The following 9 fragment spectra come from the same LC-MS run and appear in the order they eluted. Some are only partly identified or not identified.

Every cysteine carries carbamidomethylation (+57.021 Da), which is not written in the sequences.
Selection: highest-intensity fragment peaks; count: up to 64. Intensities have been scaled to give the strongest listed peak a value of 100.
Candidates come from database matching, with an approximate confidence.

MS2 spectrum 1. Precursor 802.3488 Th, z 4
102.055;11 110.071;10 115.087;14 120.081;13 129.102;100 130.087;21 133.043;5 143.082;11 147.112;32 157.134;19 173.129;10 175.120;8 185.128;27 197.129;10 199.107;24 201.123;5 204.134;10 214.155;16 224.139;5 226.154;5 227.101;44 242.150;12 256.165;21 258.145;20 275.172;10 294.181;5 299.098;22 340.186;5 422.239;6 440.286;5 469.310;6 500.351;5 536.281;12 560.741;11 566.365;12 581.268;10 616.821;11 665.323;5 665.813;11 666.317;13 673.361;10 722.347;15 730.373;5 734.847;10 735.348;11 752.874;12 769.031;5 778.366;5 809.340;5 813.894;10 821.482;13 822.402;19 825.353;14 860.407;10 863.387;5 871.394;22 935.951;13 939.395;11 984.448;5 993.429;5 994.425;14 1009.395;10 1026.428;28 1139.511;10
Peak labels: 147.112 y1 +K, 275.172 y2 +Q, 422.239 y3 +F, 536.281 y4 +N, 665.323 y5 +E, 825.353 y6 +C, 939.395 y7 +N, 1026.428 y8 +S, 1139.511 y9 +L, 665.813 b11++, 722.347 b12++ +I, 129.102 y1-H2O, 130.087 y1-NH3, 258.145 y2-NH3, 1009.395 y8-NH3, 616.821 b11-H3PO4++, 673.361 b12-H3PO4++, 871.394 b15-H3PO4++, 340.186 int PEL, 102.055 immonium E, 110.071 immonium H, 120.081 immonium F, 133.043 immonium C(cam), 666.317 b11++ isotope
Proposed sequence: VKKNS(ph)VHEQEAINS(ph)DPELSNCENFQK at M+2
ID confidence: firm, 99%
Protein match: Spindle and kinetochore-associated protein 3 (SKA3, Q8IX90); Location: 106-131

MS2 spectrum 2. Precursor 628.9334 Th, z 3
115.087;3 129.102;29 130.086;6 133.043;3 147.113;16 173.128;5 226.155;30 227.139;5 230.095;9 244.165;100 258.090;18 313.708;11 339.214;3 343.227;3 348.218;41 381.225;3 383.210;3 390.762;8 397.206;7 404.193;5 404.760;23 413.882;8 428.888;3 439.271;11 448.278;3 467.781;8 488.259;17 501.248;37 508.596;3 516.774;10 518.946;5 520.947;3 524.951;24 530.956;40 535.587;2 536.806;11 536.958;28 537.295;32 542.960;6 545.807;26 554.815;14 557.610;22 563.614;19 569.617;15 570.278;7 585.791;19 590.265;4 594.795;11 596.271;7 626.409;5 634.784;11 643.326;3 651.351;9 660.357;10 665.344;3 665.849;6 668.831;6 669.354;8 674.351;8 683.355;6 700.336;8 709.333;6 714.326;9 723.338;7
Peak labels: 147.113 y1 +K, 244.165 y2 +P, 404.193 y3 +C, 501.248 y4 +P, 626.409 b5, 313.708 b5++, 397.206 b6++ +S(ph), 129.102 y1-H2O, 130.086 y1-NH3, 226.155 y2-H2O, 227.139 y2-NH3, 714.326 y7-H3PO4, 348.218 b6-H3PO4++, 404.760 b7-H3PO4++, 488.259 b8-H3PO4++, 516.774 b9-H3PO4++, 173.128 a2, 596.271 precursor-H3PO4+++, 133.043 immonium C(cam)
Proposed sequence: LSLRRS(ph)LS(ph)GSS(ph)PCPK
ID confidence: fair, 80%
Other candidates: LSLRRS(ph)LS(ph)GS(ph)SPCPK (speculative, 10%)
Protein match: Serine/arginine repetitive matrix protein 2 (SRRM2, Q9UQ35); Location: 773-787

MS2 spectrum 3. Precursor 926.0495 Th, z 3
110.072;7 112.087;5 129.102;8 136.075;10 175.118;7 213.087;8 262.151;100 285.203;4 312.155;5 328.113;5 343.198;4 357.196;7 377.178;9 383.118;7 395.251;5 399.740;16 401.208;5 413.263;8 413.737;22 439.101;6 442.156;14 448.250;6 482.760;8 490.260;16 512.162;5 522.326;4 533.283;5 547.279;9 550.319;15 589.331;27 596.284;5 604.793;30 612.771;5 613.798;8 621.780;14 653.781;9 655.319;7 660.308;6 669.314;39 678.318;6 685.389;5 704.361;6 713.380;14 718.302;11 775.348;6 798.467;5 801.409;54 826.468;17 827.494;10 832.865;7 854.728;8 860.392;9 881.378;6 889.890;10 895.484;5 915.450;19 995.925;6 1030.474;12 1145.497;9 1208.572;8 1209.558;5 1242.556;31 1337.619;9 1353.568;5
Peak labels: 175.118 y1 +R, 262.151 y2 +S, 377.178 y3 +D, 490.260 y4 +L, 589.331 y5 +V, 704.361 y6 +D, 801.409 y7 +P, 401.208 y7++, 915.450 y8 +N, 1030.474 y9 +D, 1145.497 y10 +D, 1242.556 y11 +P, 621.780 y11++, 285.203 b2 +RK, 413.263 b3 +Q, 550.319 b4 +H, 713.380 b5 +Y, 357.196 b5++, 826.468 b6 +L, 413.737 b6++, 612.771 y11-H2O++, 395.251 b3-H2O, 895.484 b7-H3PO4, 448.250 b7-H3PO4++, 653.781 b10-H3PO4++, 718.302 b11-H3PO4++, 522.326 a4, 685.389 a5, 798.467 a6, 213.087 int PD, 312.155 int PDV, 328.113 int PDD, 442.156 int PDDN, 110.072 immonium H, 112.087 immonium R-NH3, 136.075 immonium Y
Proposed sequence: RKQHYLS(ph)S(ph)EDEPDDNPDVLDSR at M+1
ID confidence: firm, 99%
Protein match: Biorientation of chromosomes in cell division protein 1-like 1 (BOD1L1, Q8NFC6); Location: 2773-2794

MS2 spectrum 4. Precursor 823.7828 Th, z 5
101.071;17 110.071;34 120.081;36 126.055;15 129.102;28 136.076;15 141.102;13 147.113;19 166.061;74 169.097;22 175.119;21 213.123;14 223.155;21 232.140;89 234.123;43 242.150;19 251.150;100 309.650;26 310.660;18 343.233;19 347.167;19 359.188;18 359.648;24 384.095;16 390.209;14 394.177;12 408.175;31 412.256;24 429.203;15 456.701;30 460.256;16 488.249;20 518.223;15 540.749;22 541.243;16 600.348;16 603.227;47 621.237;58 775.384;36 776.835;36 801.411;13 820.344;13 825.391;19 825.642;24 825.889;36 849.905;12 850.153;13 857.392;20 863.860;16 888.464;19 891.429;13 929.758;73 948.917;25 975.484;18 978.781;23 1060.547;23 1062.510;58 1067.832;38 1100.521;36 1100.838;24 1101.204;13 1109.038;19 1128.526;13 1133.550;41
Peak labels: 175.119 y1 +R, 232.140 y2 +G, 347.167 y3 +D, 309.650 y5++ +RD, 776.835 y15++, 518.223 y15+++, 820.344 y16++ +S, 863.860 y17++ +S, 948.917 y19++ +GL, 929.758 y28+++, 978.781 y29+++ +F, 1067.832 y32+++ +PAV, 621.237 b5, 359.648 b6++ +P, 408.175 b7++ +P, 456.701 b8++ +P, 540.749 b10++ +PA, 1109.038 b21++, 825.391 b24+++ +GLS, 603.227 b5-H2O, 310.660 b6-H3PO4++, 359.188 b7-H3PO4++, 1100.521 b21-NH3++, 1128.526 b22-H2O++, 141.102 int PA-CO, 169.097 int PA, 460.256 int PAPPP, 120.081 immonium F, 136.076 immonium Y
Proposed sequence: ERS(ph)PAPPPPAVFPAARPEPGDGLSSPAGGSYETGDRDDGR at M+2
ID confidence: good, 90%
Protein match: Myocyte-specific enhancer factor 2D (MEF2D, Q14814); Location: 448-487

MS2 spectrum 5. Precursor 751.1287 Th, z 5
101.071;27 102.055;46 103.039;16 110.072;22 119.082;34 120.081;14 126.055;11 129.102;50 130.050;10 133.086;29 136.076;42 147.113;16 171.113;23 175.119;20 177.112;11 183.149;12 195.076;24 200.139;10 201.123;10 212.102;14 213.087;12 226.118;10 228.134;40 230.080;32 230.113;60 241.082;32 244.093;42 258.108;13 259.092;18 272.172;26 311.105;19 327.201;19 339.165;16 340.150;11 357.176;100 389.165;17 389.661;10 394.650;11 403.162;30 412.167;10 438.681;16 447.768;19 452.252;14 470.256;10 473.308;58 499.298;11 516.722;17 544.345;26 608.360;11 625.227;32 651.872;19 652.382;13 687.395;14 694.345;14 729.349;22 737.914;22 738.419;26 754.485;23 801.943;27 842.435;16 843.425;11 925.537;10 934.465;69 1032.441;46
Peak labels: 147.113 y1 +K, 473.308 y4 +PTK, 544.345 y5 +A, 754.485 y7 +PI, 925.537 y9 +GN, 311.105 b2 +YM(ox), 625.227 b5 +AEN, 129.102 y1-H2O, 694.345 y13-H3PO4++, 1032.441 b10-H2O, 101.071 immonium Q, 102.055 immonium E, 136.076 immonium Y
Proposed sequence: YM(ox)AENPTAGVVQEEEEDNLEYDS(ph)DGNPIAPTKK at M+2
ID confidence: tentative, 40%
Other candidates: YM(ox)AENPT(ph)AGVVQEEEEDNLEYDSDGNPIAPTKK at M+2 (speculative, 25%); YM(ox)AENPTAGVVQEEEEDNLEY(ph)DSDGNPIAPTKK at M+2 (speculative, 20%)
Protein match: ATP-dependent RNA helicase DDX42 (DDX42, Q86XP3); Location: 163-195

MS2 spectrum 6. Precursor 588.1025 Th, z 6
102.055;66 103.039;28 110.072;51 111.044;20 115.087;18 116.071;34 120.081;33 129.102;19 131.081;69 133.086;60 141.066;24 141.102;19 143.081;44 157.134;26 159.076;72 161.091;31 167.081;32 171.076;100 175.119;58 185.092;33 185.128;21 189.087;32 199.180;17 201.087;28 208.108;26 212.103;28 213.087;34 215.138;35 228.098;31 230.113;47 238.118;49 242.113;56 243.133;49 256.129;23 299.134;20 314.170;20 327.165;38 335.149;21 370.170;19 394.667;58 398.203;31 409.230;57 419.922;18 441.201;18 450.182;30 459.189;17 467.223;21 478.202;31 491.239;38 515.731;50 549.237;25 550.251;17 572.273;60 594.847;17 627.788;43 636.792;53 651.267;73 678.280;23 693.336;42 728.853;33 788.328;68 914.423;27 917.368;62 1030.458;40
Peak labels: 175.119 y1 +R, 335.149 y2 +C, 491.239 y4 +GV, 651.267 y5 +C, 788.328 y6 +H, 394.667 y6++, 917.368 y7 +E, 459.189 y7++, 1030.458 y8 +L, 515.731 y8++, 572.273 y9++ +L, 636.792 y10++ +E, 693.336 y11++ +L, 728.853 y12++ +A, 914.423 y17++, 189.087 b2 +ST, 450.182 y7-H2O++, 627.788 y10-H2O++, 171.076 b2-H2O, 242.113 b3-H2O, 161.091 a2, 115.087 int AA-CO, 131.081 int SA-CO, 141.066 int SA-H2O, 143.081 int AA, 157.134 int AL-CO, 159.076 int SA, 167.081 int PS-H2O, 185.092 int PS, 185.128 int AL, 201.087 int AE, 212.103 int SAA-H2O, 215.138 int LE-CO, 230.113 int SAA, 238.118 int APS-H2O, 243.133 int LE, 256.129 int APS, 314.170 int EAL, 327.165 int APSA, 398.203 int PSAAA, 102.055 immonium E, 110.072 immonium H
Proposed sequence: STAPSAAASASASAAASS(ph)PAGGGAEALELLEHCGVCR at M+1
ID confidence: speculative, 30%
Other candidates: STAPSAAAS(ph)ASASAAASSPAGGGAEALELLEHCGVCR at M+1 (speculative, 15%); STAPS(ph)AAASASASAAASSPAGGGAEALELLEHCGVCR at M+1 (speculative, 10%); STAPSAAASAS(ph)ASAAASSPAGGGAEALELLEHCGVCR at M+1 (speculative, 10%)

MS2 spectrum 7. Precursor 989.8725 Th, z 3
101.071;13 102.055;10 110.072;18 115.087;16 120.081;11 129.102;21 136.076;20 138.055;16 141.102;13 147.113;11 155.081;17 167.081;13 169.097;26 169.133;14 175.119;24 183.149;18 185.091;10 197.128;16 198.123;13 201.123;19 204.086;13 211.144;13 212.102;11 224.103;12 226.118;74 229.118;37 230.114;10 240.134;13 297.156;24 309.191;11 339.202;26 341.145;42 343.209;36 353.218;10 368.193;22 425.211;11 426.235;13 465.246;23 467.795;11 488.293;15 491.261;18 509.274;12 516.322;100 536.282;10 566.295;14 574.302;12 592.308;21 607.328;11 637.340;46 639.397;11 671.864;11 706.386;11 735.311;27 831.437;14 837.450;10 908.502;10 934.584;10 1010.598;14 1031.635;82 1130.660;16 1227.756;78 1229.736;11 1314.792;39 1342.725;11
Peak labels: 175.119 y1 +R, 639.397 y5, 934.584 y8 +PVV, 467.795 y8++, 1031.635 y9 +P, 516.322 y9++, 1227.756 y11 +PV, 1314.792 y12 +S, 1010.598 y21++, 509.274 b5-H3PO4, 226.118 int APG, 240.134 int PAA, 297.156 int AAPG, 339.202 int PLQ, 368.193 int PGAAA, 465.246 int PAAPGA, 101.071 immonium Q, 110.072 immonium H
Proposed sequence: TS(ph)PLQTPAAPGAAAGPALSPVPPVVHLTLR at M+1
ID confidence: fair, 70%
Other candidates: TSPLQT(ph)PAAPGAAAGPALSPVPPVVHLTLR at M+1 (speculative, 15%); T(ph)SPLQTPAAPGAAAGPALSPVPPVVHLTLR at M+1 (speculative, 5%)
Protein match: Apoptosis regulator Bcl-2 (BCL2, P10415); Location: 69-98

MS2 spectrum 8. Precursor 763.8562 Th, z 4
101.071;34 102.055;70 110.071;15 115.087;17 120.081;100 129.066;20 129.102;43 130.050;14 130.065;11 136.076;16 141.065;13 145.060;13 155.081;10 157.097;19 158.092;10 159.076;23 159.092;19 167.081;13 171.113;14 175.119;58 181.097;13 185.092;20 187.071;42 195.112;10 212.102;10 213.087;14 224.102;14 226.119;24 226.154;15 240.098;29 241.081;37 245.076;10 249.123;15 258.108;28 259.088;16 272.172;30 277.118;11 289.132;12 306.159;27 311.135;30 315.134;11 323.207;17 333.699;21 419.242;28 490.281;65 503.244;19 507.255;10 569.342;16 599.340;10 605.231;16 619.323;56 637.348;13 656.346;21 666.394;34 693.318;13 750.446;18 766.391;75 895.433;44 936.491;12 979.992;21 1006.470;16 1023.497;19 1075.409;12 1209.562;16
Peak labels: 175.119 y1 +R, 306.159 y2 +M, 419.242 y3 +L, 490.281 y4 +A, 619.323 y5 +E, 766.391 y6 +F, 895.433 y7 +E, 1023.497 y8 +Q, 1209.562 y10 +GE, 979.992 y16++, 185.092 b2 +SP, 605.231 b6, 158.092 y1-NH3, 289.132 y2-NH3, 1006.470 y8-NH3, 503.244 y8-H2O++, 167.081 b2-H2O, 224.102 b3-H2O, 311.135 b4-H3PO4, 507.255 b6-H3PO4, 693.318 b8-H3PO4, 1075.409 b12-H2O, 157.097 a2, 141.065 int GT-H2O, 145.060 int GS, 155.081 int PG, 159.076 int GT, 171.113 int IG, 187.071 int GE, 195.112 int PP, 226.154 int PK, 240.098 int EQ-H2O, 249.123 int EF-CO, 258.108 int EQ, 277.118 int EF, 323.207 int PPK, 637.348 int PPKWQ, 101.071 immonium Q, 102.055 immonium E, 120.081 immonium F, 159.092 immonium W
Proposed sequence: SPGS(ph)PVGEGTGSPPKWQIGEQEFEALMR at M+1
ID confidence: tentative, 60%
Other candidates: S(ph)PGSPVGEGTGSPPKWQIGEQEFEALMR at M+1 (speculative, 30%); SPGSPVGEGTGS(ph)PPKWQIGEQEFEALMR at M+1 (speculative, 10%)
Protein match: Alpha-adducin (ADD1, P35611); Location: 355-382

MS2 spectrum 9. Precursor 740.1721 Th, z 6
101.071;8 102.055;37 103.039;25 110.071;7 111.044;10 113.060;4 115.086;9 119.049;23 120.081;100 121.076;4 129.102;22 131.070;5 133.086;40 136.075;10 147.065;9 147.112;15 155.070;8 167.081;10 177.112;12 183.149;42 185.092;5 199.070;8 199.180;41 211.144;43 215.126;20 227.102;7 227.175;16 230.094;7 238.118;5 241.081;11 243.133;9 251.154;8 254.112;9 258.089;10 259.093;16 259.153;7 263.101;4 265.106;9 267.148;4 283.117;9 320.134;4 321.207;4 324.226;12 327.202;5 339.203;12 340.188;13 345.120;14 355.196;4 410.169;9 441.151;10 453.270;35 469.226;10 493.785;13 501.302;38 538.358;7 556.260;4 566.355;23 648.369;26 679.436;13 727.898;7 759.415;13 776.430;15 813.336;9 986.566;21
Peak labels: 147.112 y1 +K, 501.302 y5, 251.154 y5++, 648.369 y6 +F, 776.430 y7 +Q, 986.566 y9 +PL, 493.785 y9++, 727.898 y13++, 227.175 b2 +II, 324.226 b3 +P, 679.436 b6 +LLE, 129.102 y1-H2O, 199.180 a2, 339.203 int PLQ, 340.188 int ELP, 355.196 int PTGV, 410.169 int FFD, 453.270 int PLLE, 469.226 int PLEE, 566.355 int PLLEL, 101.071 immonium Q, 102.055 immonium E, 120.081 immonium F
Proposed sequence: IIPLLELPS(ph)VSEDDSEEEFFDAPCS(ph)PLEEPLQFPTGVK at M+2
ID confidence: speculative, 25%
Other candidates: IIPLLELPSVS(ph)EDDSEEEFFDAPCS(ph)PLEEPLQFPTGVK at M+2 (speculative, 10%); IIPLLELPS(ph)VS(ph)EDDSEEEFFDAPCSPLEEPLQFPTGVK at M+2 (speculative, 5%); IIPLLELPS(ph)VSEDDS(ph)EEEFFDAPCSPLEEPLQFPTGVK at M+2 (speculative, 5%)

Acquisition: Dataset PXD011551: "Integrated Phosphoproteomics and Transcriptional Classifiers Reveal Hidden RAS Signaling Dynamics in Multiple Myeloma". The sample analysed here came from Homo sapiens. Conditions of this sample: health: multiple myeloma; strain: AMO-1; extract: phosphopeptide enrichment (Fe3+-IMAC). For digestion, trypsin was used. Mass spectrometer Q Exactive Plus, fragmentation HCD.